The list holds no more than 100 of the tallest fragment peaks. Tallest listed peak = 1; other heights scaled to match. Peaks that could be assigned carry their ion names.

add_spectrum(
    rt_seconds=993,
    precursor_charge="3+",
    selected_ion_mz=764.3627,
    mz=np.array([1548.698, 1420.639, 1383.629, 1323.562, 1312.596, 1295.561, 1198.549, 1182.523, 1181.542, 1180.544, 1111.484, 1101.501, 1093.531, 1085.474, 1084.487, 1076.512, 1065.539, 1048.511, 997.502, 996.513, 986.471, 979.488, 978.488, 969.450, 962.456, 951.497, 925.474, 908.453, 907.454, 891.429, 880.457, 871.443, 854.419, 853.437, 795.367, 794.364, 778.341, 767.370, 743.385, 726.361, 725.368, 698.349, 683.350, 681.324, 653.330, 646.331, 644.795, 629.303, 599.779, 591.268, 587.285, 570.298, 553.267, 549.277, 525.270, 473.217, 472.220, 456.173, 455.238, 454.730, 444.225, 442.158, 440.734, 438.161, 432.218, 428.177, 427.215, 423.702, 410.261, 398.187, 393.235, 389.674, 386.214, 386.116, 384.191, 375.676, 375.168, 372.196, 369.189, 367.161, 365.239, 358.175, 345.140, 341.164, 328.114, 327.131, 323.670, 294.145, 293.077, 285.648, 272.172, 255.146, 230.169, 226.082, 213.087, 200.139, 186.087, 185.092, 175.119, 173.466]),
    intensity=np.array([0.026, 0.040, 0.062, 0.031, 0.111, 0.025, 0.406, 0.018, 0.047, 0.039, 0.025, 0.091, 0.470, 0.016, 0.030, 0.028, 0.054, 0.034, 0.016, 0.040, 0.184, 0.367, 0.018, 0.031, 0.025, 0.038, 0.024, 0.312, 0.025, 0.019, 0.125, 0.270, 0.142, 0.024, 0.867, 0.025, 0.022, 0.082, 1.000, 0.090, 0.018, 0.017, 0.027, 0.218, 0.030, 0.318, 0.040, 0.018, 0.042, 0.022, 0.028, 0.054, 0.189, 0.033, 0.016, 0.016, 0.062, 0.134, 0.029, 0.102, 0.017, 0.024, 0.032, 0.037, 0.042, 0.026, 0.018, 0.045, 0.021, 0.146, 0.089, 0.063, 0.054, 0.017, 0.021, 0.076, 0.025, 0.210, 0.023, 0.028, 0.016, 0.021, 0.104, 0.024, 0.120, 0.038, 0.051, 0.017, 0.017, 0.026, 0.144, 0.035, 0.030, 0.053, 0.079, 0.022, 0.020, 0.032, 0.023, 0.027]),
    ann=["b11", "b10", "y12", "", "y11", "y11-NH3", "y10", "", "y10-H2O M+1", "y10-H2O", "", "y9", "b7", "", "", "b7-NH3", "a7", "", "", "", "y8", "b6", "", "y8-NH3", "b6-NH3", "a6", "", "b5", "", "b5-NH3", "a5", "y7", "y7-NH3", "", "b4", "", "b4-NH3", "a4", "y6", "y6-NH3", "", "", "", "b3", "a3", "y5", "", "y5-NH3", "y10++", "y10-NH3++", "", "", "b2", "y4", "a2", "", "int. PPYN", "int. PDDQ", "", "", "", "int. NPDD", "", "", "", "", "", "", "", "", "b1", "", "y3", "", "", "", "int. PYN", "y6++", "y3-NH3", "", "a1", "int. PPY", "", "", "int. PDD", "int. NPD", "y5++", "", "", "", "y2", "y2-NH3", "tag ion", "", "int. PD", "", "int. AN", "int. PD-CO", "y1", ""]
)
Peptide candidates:
1. [TMT6plex]-YC[Carbamidomethyl]QNIANPDDQPPYNPR (confident)
Modified residues: a TMT 6/10/11-plex tag on the N-terminus and carbamidomethylation on C2
Chemical formula: C96[13C]4H148N27[15N]O32S
Precursor error: +1.0 ppm
Matched intensity: 82%
Backbone bonds with an ion: 16 of 16
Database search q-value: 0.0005
Source protein: ABC transporter domain-containing protein (CHLRE_14g613950v5, A0A2K3CXF3)
Protein positions: 426-442
Species: Chlamydomonas reinhardtii
Order not shown by the fragments: none

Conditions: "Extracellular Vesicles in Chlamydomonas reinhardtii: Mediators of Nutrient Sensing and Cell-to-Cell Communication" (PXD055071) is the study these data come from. Source species: Chlamydomonas reinhardtii. Experimental condition: material: extracellular vesicles from culture medium. The protein sample was treated with trypsin for digestion. Data were collected with HCD fragmentation on Orbitrap Fusion.